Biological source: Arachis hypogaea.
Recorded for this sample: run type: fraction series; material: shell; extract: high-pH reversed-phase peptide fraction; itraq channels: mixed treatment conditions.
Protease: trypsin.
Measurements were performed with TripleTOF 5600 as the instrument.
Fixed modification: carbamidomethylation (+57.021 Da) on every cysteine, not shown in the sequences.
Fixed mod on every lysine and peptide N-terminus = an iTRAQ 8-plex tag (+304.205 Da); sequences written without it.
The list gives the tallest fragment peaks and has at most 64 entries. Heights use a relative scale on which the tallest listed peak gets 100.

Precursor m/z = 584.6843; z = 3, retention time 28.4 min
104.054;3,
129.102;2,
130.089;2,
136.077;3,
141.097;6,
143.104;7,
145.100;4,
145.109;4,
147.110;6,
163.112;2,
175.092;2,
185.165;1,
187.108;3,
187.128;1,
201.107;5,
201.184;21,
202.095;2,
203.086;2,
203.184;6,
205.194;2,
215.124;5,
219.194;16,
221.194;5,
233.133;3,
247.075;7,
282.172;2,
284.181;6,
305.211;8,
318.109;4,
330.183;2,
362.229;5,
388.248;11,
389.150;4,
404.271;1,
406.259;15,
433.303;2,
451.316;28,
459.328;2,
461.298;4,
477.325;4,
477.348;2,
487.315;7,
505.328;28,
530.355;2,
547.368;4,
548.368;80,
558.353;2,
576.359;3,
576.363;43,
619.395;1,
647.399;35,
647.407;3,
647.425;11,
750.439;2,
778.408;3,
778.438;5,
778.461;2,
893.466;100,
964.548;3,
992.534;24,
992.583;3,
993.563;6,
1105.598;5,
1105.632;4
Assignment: TVAAMDVLVPK
How sure: 0.99
Mods: only the fixed ones; Chemical formula: C65[13C]14H138N18[15N]2O21S; Precursor mass error: -9.5 ppm; Matched intensity: 67%; Cleavages seen: 9 of 10; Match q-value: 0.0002; Observed mass: 1751.031 Da
Annotation: 104.054 [Imm-M], 247.075 [internal-MD], 305.211 [cleaved tag], 318.109 [internal-AMD], 389.150 [internal-AAMD], 406.259 [b1], 433.303 [y1-H2O], 451.316 [y1], 487.315 [b2-H2O], 505.328 [b2], 530.355 [y2-H2O], 548.368 [y2], 558.353 [b3-H2O], 576.363 [b3], 647.399 [b4], 778.438 [b5], 893.466 [b6], 992.534 [b7]